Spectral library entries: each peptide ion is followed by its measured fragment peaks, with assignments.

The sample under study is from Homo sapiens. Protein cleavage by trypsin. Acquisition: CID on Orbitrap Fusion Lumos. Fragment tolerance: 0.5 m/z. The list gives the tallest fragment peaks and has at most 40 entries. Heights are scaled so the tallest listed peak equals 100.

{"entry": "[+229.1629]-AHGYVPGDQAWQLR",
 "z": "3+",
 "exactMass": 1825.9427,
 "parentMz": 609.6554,
 "peakList": [[230.23, 7], [301.32, 5, "b1"], [315.74, 10], [329.57, 17], [365.25, 10], [376.37, 12], [379.29, 21, "b5++"], [495.40, 6, "b3"], [513.90, 5, "b8++"], [535.96, 100, "y9++"], [548.05, 7], [563.47, 6], [576.51, 4, "y10-H2O++"], [577.70, 11, "b9++"], [585.42, 11, "y10++ or y4-NH3"], [587.69, 4], [588.69, 12], [592.04, 5], [593.64, 6], [594.68, 5], [597.74, 9], [598.63, 5], [600.83, 19], [602.50, 8, "y4"], [656.52, 6, "y5-NH3"], [658.40, 10, "b4"], [678.84, 5], [679.52, 18], [726.49, 4], [728.79, 7], [747.60, 6], [757.54, 56, "b5"], [758.52, 4, "b5 iso1"], [764.26, 6, "y13++"], [774.03, 4], [889.53, 9], [890.60, 19], [1060.72, 6], [1070.61, 22, "y9"], [1071.62, 5, "y9 iso1"]]}
ID confidence: 99%

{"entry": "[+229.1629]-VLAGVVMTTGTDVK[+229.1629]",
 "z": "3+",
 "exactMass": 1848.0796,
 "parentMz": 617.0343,
 "peakList": [[365.89, 6], [376.37, 73, "y1"], [384.86, 11, "b6++"], [416.34, 9], [450.35, 11, "b7++"], [466.79, 12, "y7-H2O++"], [475.44, 46, "y2"], [476.29, 7, "y2 iso1"], [492.00, 15, "b8-H2O++"], [500.93, 26, "b8++"], [532.34, 10, "y8-H2O++"], [542.42, 91, "b9-H2O++ or a4"], [551.38, 9, "b9++"], [570.89, 33, "b10-H2O++"], [590.46, 26, "y3"], [596.36, 9], [599.08, 42], [605.13, 100], [606.31, 11], [607.39, 6], [611.05, 6, "prec-H2O+++"], [627.43, 13], [628.46, 14], [630.42, 15, "b11++"], [669.62, 18], [679.02, 22, "b12-H2O++"], [688.01, 34, "b12++"], [691.47, 12, "y4"], [706.32, 6], [728.52, 23, "b13-H2O++"], [730.51, 29, "y5-H2O"], [737.53, 92, "b13++"], [740.50, 6, "a6"], [741.54, 7], [748.49, 25, "y5"], [768.56, 24, "b6"], [831.57, 12, "y6-H2O"], [899.61, 19, "b7"], [932.54, 7, "y7-H2O"], [1000.68, 10, "b8"]]}
ID confidence: 99%

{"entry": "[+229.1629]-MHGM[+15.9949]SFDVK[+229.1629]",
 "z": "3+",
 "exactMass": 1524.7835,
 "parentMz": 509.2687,
 "peakList": [[278.23, 12, "b3++"], [351.70, 34, "b4++"], [375.62, 6], [376.34, 62, "y1"], [377.39, 6, "y1 iso1"], [379.74, 10], [386.30, 31, "b5-H2O++"], [395.30, 31, "b5++"], [445.77, 23], [454.96, 56], [459.80, 39, "b6-H2O++"], [468.79, 14, "b6++"], [475.39, 49, "y2"], [476.18, 6], [477.26, 15, "y6-H2O++"], [482.06, 21], [485.34, 7], [486.32, 6], [487.94, 90], [488.97, 7], [491.30, 25], [493.55, 6], [494.34, 27], [497.35, 13], [498.33, 26, "b2"], [500.50, 19], [503.31, 49, "prec-H2O+++"], [517.24, 7, "b7-H2O++"], [526.35, 100, "b7++"], [555.31, 8, "b3"], [561.83, 17], [575.81, 25, "b8++"], [590.44, 77, "y3"], [639.46, 8], [665.41, 7], [672.44, 9], [684.74, 7], [702.42, 6, "b4"], [737.49, 18, "y4"], [824.55, 17, "y5"]]}
ID confidence: 95%

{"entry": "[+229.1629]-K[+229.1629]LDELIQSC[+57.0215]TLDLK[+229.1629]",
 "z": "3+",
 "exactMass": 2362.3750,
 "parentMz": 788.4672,
 "peakList": [[376.34, 31, "y1"], [408.58, 66, "b3++"], [472.79, 20, "b4++"], [473.48, 23], [489.44, 68, "y2"], [490.42, 28, "y2 iso1"], [529.62, 61, "b5++"], [530.43, 17], [586.24, 74, "b6++"], [587.09, 28], [602.47, 22], [604.49, 45, "y3"], [605.49, 30], [650.29, 100, "b7++"], [651.01, 37], [693.84, 32, "b8++"], [717.57, 24, "y4"], [718.59, 24], [752.90, 36], [768.08, 45], [773.84, 19, "b9++"], [774.59, 17], [815.84, 33], [818.57, 25, "y5"], [819.60, 23], [825.07, 26], [853.97, 17], [872.67, 17], [881.62, 29], [882.53, 17], [938.43, 48, "b12++"], [939.12, 89], [995.69, 33], [1065.67, 30, "y7"], [1066.66, 37], [1067.68, 23], [1104.81, 22], [1105.96, 21], [1171.85, 21], [1194.67, 18]]}
ID confidence: 99%

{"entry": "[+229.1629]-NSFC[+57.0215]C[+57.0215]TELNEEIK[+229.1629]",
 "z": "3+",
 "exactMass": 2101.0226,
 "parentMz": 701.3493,
 "peakList": [[376.35, 100, "y1"], [377.29, 25, "y1 iso1"], [474.31, 30], [489.43, 76, "y2"], [490.41, 31, "y2 iso1"], [501.72, 15], [504.47, 13], [505.46, 15], [506.61, 25], [510.69, 24], [511.60, 13], [542.56, 16], [551.85, 17], [556.05, 25, "b7-H2O++"], [565.04, 16, "b7++"], [618.47, 32, "y3"], [619.47, 17, "y3 iso1"], [621.70, 31, "b8++"], [678.77, 12, "b9++"], [689.95, 38], [693.07, 13], [742.78, 22, "b10++"], [743.44, 68], [747.49, 12, "y4"], [764.49, 15], [772.44, 13], [798.68, 44, "b11-H2O++"], [799.34, 31], [800.03, 19], [807.30, 18, "b11++"], [807.99, 70], [855.82, 24], [861.55, 14, "y5"], [863.84, 15, "b12++"], [864.55, 87], [929.70, 41], [1083.58, 19], [1128.54, 17, "b7"], [1129.54, 18], [1242.69, 13]]}
ID confidence: 99%